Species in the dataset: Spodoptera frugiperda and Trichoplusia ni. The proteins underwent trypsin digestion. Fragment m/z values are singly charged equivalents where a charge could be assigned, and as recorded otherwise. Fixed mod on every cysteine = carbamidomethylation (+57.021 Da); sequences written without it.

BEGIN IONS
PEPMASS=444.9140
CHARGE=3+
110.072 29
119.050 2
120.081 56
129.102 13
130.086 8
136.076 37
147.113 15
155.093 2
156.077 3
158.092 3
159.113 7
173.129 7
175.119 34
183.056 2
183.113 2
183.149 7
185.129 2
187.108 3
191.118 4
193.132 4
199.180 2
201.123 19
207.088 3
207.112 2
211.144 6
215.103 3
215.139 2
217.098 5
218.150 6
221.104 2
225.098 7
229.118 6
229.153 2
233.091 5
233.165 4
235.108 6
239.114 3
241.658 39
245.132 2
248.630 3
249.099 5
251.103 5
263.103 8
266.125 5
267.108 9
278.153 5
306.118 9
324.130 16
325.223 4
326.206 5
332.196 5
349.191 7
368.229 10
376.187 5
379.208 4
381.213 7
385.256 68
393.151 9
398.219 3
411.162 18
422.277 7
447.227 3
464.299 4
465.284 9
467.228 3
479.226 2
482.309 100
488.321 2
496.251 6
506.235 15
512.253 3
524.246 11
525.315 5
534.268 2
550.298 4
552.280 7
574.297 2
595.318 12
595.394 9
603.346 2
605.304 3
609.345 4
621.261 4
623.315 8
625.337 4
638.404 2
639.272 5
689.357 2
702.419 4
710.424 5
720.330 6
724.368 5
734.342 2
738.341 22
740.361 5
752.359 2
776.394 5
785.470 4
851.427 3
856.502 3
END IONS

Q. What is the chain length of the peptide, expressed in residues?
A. A total of 12 residues.

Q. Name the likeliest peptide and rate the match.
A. GEHSLVDLPPLR
ID confidence: very strong, 99%
Runners-up: none found

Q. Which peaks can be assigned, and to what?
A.
175.119  y(1)
385.256  y(3)
193.132  y(3)++
482.309  y(4)
241.658  y(4)++
595.394  y(5)
710.424  y(6)
324.130  b(3)
411.162  b(4)
524.246  b(5)
623.315  b(6)
738.341  b(7)
851.427  b(8)
158.092  y(1)-NH3
368.229  y(3)-NH3
464.299  y(4)-H2O
465.284  y(4)-NH3
306.118  b(3)-H2O
393.151  b(4)-H2O
506.235  b(5)-H2O
605.304  b(6)-H2O
720.330  b(7)-H2O
496.251  a(5)
595.318  a(6)
173.129  internal-SL-CO
183.113  internal-SL-H2O
183.149  internal-LP-CO
187.108  internal-VD-CO
201.123  internal-SL
207.088  internal-HS-H2O
211.144  internal-LP
215.103  internal-VD
225.098  internal-HS
229.118  internal-DL
239.114  internal-EH-CO
249.099  internal-EH-H2O
267.108  internal-EH
467.228  internal-EHSL
110.072  Imm-H

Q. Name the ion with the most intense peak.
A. m/z 482.309 is due to y(4), that is, the last 4 residues (PPLR), charge 1+.

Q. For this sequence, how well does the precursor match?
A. From the calculated m/z, 444.9139, an error of +0.3 ppm follows.

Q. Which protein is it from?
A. UDP-glucose:glycoprotein glucosyltransferase (LOC118262403, A0A9R0CUB4, Spodoptera frugiperda), residues 980 to 991.

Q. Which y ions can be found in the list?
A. y1, y3, y4, y5 and y6.